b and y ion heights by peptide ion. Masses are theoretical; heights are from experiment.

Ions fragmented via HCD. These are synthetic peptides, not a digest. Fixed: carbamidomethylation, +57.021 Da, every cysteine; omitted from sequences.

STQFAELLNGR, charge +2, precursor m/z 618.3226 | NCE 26
ion 919.500: 1.000 [y8]; ion 772.431: 0.989 [y7]; ion 701.394: 0.746 [y6]; ion 459.267: 0.563 [y4]; ion 572.352: 0.525 [y5]; ion 346.183: 0.491 [y3]; ion 317.146: 0.364 [b3]; ion 524.283: 0.304 [y9++]; ion 464.214: 0.287 [b4]; ion 189.087: 0.224 [b2];
ion 1047.558: 0.213 [y9]; ion 232.140: 0.163 [y2]; ion 535.251: 0.144 [b5]; ion 664.294: 0.097 [b6]; ion 777.378: 0.064 [b7]; ion 574.807: 0.042 [y10++]; ion 175.119: 0.040 [y1]; ion 890.462: 0.033 [b8]; ion 386.719: 0.018 [y7++]; ion 351.201: 0.005 [y6++]

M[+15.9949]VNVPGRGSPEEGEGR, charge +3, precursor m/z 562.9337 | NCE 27
ion 720.845: 1.000 [y14++]; ion 614.289: 0.963 [y12++]; ion 614.297: 0.963 [b6]; ion 663.823: 0.216 [y13++]; ion 247.111: 0.137 [b2]; ion 770.379: 0.113 [y15++]; ion 361.154: 0.102 [b3]; ion 460.222: 0.092 [b4]; ion 387.175: 0.053 [y7++]; ion 547.247: 0.037 [y5];
ion 773.342: 0.035 [y7]; ion 565.763: 0.034 [y11++]; ion 232.140: 0.028 [y2]; ion 418.204: 0.027 [y4]; ion 914.451: 0.018 [b9]; ion 457.729: 0.015 [b9++]; ion 635.298: 0.009 [b12++]; ion 676.290: 0.009 [y6]; ion 175.119: 0.008 [y1]; ion 917.396: 0.007 [y9];
ion 361.183: 0.006 [y3]; ion 414.213: 0.003 [b8++]

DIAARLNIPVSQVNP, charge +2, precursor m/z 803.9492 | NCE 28
ion 867.505: 1.000 [b8]; ion 230.114: 0.270 [y2]; ion 1377.785: 0.247 [b13]; ion 740.394: 0.234 [y7]; ion 1063.626: 0.233 [b10]; ion 689.396: 0.151 [b13++]; ion 1278.716: 0.123 [b12]; ion 1378.780: 0.112 [y13]; ion 116.071: 0.105 [y1]; ion 482.782: 0.099 [b9++];
ion 532.317: 0.091 [b10++]; ion 689.894: 0.085 [y13++]; ion 1150.658: 0.081 [b11]; ion 754.421: 0.078 [b7]; ion 639.862: 0.077 [b12++]; ion 640.378: 0.061 [b6]; ion 1491.828: 0.047 [b14]; ion 1491.864: 0.047 [y14]; ion 575.833: 0.044 [b11++]; ion 746.418: 0.042 [b14++];
ion 329.182: 0.040 [y3]; ion 434.256: 0.033 [b8++]; ion 229.118: 0.032 [b2]; ion 544.273: 0.024 [y5]; ion 300.155: 0.021 [b3]; ion 457.241: 0.018 [y4]; ion 853.478: 0.016 [y8]; ion 964.557: 0.010 [b9]; ion 371.193: 0.008 [b4]; ion 1236.706: 0.006 [y11];
ion 1080.605: 0.005 [y10]; ion 1307.743: 0.004 [y12]

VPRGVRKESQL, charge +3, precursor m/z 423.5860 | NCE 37
ion 569.328: 1.000 [b10++]; ion 132.102: 0.864 [y1]; ion 505.299: 0.722 [b9++]; ion 461.783: 0.573 [b8++]; ion 197.128: 0.506 [b2]; ion 397.261: 0.413 [b7++]; ion 333.214: 0.254 [b6++]; ion 585.341: 0.120 [y10++]; ion 536.815: 0.095 [y9++]; ion 665.421: 0.076 [b6];
ion 509.319: 0.074 [b5]; ion 410.251: 0.065 [b4]